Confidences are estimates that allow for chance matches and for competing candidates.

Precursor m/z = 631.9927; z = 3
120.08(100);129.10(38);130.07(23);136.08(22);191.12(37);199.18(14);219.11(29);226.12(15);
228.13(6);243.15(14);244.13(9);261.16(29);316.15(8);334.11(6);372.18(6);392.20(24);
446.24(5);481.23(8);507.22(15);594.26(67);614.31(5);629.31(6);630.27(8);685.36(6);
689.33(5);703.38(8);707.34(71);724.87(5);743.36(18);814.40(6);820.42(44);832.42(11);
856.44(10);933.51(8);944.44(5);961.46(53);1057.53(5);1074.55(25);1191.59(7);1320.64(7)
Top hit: FAINKEEEILLSDMNK
ID confidence: 99%
Alternative assignments: none
Mods: none
Precursor error: +0.5 ppm
Bond coverage: 12 of 15
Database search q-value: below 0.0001
From protein: Bifunctional 3'-5' exonuclease/ATP-dependent helicase WRN (WRN, Q14191)
Taxon: Homo sapiens
Stretches of unproven order: F1-A2, I3-N4, N15-K16
Fragment assignments:
120.08	immonium F
129.10	y1-H2O
191.12	a2
219.11	b2
228.13	int. IN
243.15	y2-H2O
244.13	y2-NH3
261.16	y2
316.15	int. LSD
334.11	int. SDM
392.20	y3
446.24	b4
481.23	b8++
507.22	y4
594.26	y5
685.36	b6-H2O
689.33	y6-H2O
703.38	b6
707.34	y6
724.87	y12++
820.42	y7
832.42	b7
933.51	y8
944.44	b8-NH3
961.46	b8
1074.55	b9
1191.59	y10
1320.64	y11

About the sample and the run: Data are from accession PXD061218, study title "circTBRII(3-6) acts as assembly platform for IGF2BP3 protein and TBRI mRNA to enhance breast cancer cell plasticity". organism=Homo sapiens. Experimental condition: strain: MDA-MB-231; material: cell lysate; extract: RNA pull-down with biotinylated antisense probe, on-bead tryptic digest. Cleaved with trypsin. Fragmentation was carried out by HCD, with Orbitrap Exploris 480 as the instrument.